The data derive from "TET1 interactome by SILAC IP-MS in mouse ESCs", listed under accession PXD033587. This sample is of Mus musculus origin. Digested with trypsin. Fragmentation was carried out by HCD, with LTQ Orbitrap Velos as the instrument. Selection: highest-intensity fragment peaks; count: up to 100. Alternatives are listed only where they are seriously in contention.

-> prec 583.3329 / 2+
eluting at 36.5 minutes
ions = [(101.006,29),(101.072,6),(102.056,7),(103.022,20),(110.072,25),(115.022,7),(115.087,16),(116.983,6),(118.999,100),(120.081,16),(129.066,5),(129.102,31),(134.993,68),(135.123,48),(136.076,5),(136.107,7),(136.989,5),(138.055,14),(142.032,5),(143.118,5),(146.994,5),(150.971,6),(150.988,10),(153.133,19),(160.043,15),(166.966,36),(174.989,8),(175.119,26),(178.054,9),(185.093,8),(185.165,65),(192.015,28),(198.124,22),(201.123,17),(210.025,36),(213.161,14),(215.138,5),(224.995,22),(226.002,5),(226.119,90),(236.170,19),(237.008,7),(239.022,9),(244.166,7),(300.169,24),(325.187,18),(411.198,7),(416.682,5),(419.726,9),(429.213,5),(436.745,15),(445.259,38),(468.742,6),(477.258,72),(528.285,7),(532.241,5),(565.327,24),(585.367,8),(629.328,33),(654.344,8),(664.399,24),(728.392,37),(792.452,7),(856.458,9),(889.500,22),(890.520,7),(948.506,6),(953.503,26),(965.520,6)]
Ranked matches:
1) VIPQVTVEM(ox)K(+6) [very high]
Elemental formula: C45[13C]6H90N12O16S
Calculated monoisotopic mass: 1164.6520 Da
Bonds covered: 8 of 9
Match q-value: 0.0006
Order taken from the database: V1-I2
Matched peaks: y1 = 153.13, y2 = 300.17, y3 = 429.21, y4 = 528.29, y5 = 629.33, y6 = 728.39, y7 = 856.46, y8 = 953.50, y8²⁺ = 477.26, b2 = 213.16, y1-H2O = 135.12, y1-NH3 = 136.11, y2-CH4SO = 236.17, y3-H2O = 411.20, y5-CH4SO = 565.33, y6-CH4SO = 664.40, y7-CH4SO = 792.45, y7-H2O²⁺ = 419.73, y8-CH4SO²⁺ = 445.26, y8-NH3²⁺ = 468.74, a2 = 185.17, int. PQV = 325.19, int. PQVTVE = 654.34, imm Q = 101.07, imm E = 102.06